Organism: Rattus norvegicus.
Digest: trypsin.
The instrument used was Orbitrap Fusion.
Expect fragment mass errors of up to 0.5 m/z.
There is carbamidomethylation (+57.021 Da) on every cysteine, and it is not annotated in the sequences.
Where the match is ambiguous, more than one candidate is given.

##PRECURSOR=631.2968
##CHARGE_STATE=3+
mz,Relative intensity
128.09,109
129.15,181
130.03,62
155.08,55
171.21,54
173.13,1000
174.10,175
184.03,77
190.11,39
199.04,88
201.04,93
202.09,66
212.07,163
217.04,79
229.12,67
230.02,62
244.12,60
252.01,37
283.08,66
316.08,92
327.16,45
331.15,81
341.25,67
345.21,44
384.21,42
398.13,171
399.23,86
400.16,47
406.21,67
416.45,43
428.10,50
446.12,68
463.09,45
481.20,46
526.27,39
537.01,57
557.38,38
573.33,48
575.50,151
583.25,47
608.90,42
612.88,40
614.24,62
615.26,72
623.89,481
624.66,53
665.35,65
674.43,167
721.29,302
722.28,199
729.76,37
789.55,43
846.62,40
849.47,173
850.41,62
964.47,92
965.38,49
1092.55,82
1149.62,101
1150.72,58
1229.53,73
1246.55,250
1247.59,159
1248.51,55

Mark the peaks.
463.09 y4 | 721.29 y7 | 849.47 y8 | 964.47 y9 | 1092.55 y11 | 1149.62 y12 | 575.50 y12 2+ | 1246.55 y13 | 623.89 y13 2+ | 674.43 y14 2+ | 846.62 y17 2+ | 201.04 b2 | 316.08 b3 | 244.12 y2-H2O | 331.15 y3-H2O | 1229.53 y13-NH3 | 665.35 y14-H2O 2+ | 173.13 a2 | 965.38 y9 isotope | 1150.72 y12 isotope | 1247.59 y13 isotope

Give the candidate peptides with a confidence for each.
SIDTQTPGGADKGSNNSSR
Reliability: 99%
Also possible: none in contention

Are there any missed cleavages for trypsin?
The sequence shows 1: after K12.